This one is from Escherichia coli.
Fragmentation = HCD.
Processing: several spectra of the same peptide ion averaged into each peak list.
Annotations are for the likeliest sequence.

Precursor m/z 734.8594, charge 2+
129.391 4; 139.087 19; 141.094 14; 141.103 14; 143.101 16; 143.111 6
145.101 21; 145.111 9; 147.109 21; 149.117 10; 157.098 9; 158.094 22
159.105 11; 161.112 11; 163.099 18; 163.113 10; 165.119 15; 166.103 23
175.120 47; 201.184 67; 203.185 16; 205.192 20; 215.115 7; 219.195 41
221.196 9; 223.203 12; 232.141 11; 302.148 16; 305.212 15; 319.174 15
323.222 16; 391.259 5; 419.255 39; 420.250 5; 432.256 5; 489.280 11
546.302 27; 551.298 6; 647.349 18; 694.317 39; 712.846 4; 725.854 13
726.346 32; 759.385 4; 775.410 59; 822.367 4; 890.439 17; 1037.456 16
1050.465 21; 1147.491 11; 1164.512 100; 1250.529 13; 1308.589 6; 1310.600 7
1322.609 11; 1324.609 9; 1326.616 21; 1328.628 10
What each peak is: y1-NH3 at 158.09, y1 at 175.12, y2-NH3 at 215.12, y2 at 232.14, y3-NH3 at 302.15, intact tag at 305.21, y3 at 319.17, a1 at 391.26, b1 at 419.26, y4 at 432.26, y5 at 489.28, y6 at 546.30, a2 at 551.30, y7 at 647.35, b3 at 694.32, precursor-H2O^2+ at 725.85, precursor-NH3^2+ at 726.35, y8 at 775.41, b4 at 822.37, y9 at 890.44, b7 at 1037.46, y10 at 1050.47
Possible sequences:
1) [iTRAQ8plex]-NC[Carbamidomethyl]DQTGGLSGR [0.99]
Calculated mass: 1467.7043 Da; Matched intensity: 42%; Cleavages seen: 10 of 10; Protein match: Dihydroorotate dehydrogenase (quinone) (pyrD, P0A7E1); Position in protein: 259-269